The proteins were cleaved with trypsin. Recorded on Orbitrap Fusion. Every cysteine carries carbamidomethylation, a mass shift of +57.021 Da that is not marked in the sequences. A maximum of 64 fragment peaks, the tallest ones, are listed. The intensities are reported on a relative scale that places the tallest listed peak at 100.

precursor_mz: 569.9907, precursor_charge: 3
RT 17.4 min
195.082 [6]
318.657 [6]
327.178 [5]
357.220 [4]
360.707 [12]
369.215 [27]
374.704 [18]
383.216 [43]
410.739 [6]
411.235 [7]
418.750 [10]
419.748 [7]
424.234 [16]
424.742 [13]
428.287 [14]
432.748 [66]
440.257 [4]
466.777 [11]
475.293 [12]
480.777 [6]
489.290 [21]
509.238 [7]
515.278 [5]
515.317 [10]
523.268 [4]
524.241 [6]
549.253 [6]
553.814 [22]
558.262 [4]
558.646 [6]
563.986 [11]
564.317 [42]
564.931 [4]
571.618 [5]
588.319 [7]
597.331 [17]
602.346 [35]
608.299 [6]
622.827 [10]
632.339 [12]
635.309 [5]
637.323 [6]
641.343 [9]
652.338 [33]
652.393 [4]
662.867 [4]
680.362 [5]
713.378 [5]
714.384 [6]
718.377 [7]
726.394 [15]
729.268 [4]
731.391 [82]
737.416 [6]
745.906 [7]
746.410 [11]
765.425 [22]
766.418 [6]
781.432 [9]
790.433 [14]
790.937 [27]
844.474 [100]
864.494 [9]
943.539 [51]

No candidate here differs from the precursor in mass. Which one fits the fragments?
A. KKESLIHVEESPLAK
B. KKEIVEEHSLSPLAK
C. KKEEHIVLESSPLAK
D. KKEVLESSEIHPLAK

Option C.

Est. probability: 0.99
Fragment ions: 844.474: y8, 731.391: y7, 432.748: b7^2, 943.539: y9, 383.216: b6^2, 564.317: parent-NH3^3, 602.346: y6, 652.338: b5, 790.937: y14^2 isotope, 369.215: b3-NH3, 553.814: b9^2, 765.425: b6, 489.290: b8^2, 374.704: b6-NH3^2, 597.331: b10^2, 424.234: b7-NH3^2, 726.394: y13^2, 790.433: y14^2, 428.287: y4, 632.339: b11-NH3^2, 563.986: parent-H2O^3, 746.410: b13^2 isotope, 515.317: y5, 781.432: b14^2, 864.494: b7, 588.319: b10-H2O^2, 745.906: b13^2, 480.777: b8-NH3^2, 524.241: int(KEEH), 680.362: b12-H2O^2, 635.309: b5-NH3, 515.278: b4, 713.378: y7-H2O